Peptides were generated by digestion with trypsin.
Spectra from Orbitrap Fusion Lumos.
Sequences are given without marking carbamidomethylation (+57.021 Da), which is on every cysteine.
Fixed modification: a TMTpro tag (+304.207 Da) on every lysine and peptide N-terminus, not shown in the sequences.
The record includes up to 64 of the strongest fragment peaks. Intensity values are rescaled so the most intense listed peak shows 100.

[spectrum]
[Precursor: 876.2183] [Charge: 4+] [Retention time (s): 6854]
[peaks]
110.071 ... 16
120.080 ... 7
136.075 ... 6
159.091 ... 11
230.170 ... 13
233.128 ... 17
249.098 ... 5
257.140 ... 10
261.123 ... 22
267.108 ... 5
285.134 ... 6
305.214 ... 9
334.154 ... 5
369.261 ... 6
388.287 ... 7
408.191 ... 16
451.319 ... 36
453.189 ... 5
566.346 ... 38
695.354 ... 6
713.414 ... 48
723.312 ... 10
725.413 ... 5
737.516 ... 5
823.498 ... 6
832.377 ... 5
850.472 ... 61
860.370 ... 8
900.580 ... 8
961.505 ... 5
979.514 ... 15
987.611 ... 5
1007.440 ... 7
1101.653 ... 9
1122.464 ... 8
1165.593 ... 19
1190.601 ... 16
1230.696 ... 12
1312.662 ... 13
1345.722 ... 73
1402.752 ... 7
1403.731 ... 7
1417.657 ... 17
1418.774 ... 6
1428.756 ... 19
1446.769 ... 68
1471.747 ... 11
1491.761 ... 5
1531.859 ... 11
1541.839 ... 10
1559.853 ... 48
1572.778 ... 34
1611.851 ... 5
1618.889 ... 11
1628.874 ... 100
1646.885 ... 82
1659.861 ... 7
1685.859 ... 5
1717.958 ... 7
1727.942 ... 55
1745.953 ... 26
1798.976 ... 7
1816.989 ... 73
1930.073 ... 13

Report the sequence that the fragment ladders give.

The precursor's neutral mass is 3500.844 Da, given m/z 876.2183 and charge 4+.

y series (read from the C-terminus; start 19.018, water plus a proton):
y1 451.319: +432.301 = K(+304.21)
y2 566.346: +115.027 = D
y3 713.414: +147.068 = F
y4 850.472: +137.058 = H
y5 979.514: +129.042 = E
y6 1165.593: +186.079 = W
y7 1312.662: +147.069 = F
y9 1572.778: +260.116 = a mass that would fit L/I + M(+15.99), or P + Y
y10 1685.859: +113.081 = L/I
From the last y ion to the intact peptide (MH+): 1815.99 = an unread stretch

b ladder (N-terminus first), start = proton (1.007):
b1 737.516: +736.509 = K(+304.21) with the terminal +304.21
b2 900.580: +163.064 = Y
b3 987.611: +87.031 = S
b4 1101.653: +114.042 = N
b5 1230.696: +129.043 = E
b6 1345.722: +115.026 = D
b7 1446.769: +101.047 = T
b8 1559.853: +113.084 = L/I
b9 1646.885: +87.032 = S
b10 1745.953: +99.068 = V
b11 1816.989: +71.036 = A
b12 1930.073: +113.084 = L/I

Combined: KYSNEDTLSVAL(260.116 Da)FWEHFDK. These steps give only the mass of each gap. L = Leu or Ile.

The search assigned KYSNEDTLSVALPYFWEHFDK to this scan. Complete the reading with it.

- PY: calculated 260.116, observed 260.116
Calculated mass 3500.844 Da; observed 3500.844 Da.

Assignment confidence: 0.99
Annotated peaks:
110.071 → imm(H)
120.080 → imm(F)
136.075 → imm(Y)
159.091 → imm(W)
233.128 → int. PY-CO
249.098 → int. EH-H2O
257.140 → int. HF-CO
261.123 → int. PY
267.108 → int. EH
285.134 → int. HF
305.214 → intact tag
334.154 → int. FW
369.261 → b1(2+)
408.191 → int. PYF
451.319 → y1
453.189 → int. WEH
566.346 → y2
713.414 → y3
723.312 → int. PYFWE
737.516 → b1
850.472 → y4
860.370 → int. PYFWEH
900.580 → b2
961.505 → y5-H2O
979.514 → y5
987.611 → b3
1101.653 → b4
1165.593 → y6
1230.696 → b5
1312.662 → y7
1345.722 → b6
1418.774 → a7
1428.756 → b7-H2O
1446.769 → b7
1531.859 → a8
1541.839 → b8-H2O
1559.853 → b8
1572.778 → y9
1618.889 → a9
1628.874 → b9-H2O
1646.885 → b9
1685.859 → y10
1717.958 → a10
1727.942 → b10-H2O
1745.953 → b10
1798.976 → b11-H2O
1816.989 → b11
1930.073 → b12